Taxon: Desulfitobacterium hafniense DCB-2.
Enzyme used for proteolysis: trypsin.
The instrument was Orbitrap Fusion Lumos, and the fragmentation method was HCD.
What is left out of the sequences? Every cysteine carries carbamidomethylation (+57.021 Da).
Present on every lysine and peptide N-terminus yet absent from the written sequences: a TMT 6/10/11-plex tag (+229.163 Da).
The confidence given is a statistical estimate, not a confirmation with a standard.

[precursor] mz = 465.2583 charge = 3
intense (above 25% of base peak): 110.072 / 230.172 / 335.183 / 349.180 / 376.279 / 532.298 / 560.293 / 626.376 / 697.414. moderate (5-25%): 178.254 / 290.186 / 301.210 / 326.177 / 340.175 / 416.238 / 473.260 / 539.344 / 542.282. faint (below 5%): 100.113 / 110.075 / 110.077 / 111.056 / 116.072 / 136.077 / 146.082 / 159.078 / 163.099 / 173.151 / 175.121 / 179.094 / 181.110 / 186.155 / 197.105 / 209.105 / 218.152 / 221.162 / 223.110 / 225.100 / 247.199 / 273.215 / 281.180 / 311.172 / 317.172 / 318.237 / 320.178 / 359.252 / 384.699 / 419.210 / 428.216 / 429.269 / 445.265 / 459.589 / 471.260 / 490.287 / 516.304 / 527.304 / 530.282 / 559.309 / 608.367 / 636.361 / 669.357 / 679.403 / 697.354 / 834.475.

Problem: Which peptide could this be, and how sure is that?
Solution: ADGSHASYK
Confidence: confident, 99%

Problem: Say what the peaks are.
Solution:
- 110.072: imm H
- 560.293: b4
- 626.376: y3
- 532.298: a4
- 376.279: y1
- 697.414: y4
- 230.172: whole tag
- 349.180: b5++
- 473.260: b3
- 542.282: b4-H2O
- 539.344: y2
- 416.238: b2
- 340.175: b5-H2O++
- 301.210: b1
- 209.105: HA internal
- 679.403: y4-H2O
- 669.357: a5
- 697.354: b5
- 136.077: imm Y
- 419.210: b7-H2O++
- 608.367: y3-H2O
- 428.216: b7++
- 273.215: a1
- 181.110: HA-CO internal
- 197.105: SH-CO internal
- 384.699: b6++
- 445.265: a3
- 225.100: SH internal
- 159.078: AS internal
- 359.252: y1-NH3
- 834.475: y5

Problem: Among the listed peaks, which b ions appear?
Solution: b1, b2, b3, b4, b5, b6 and b7.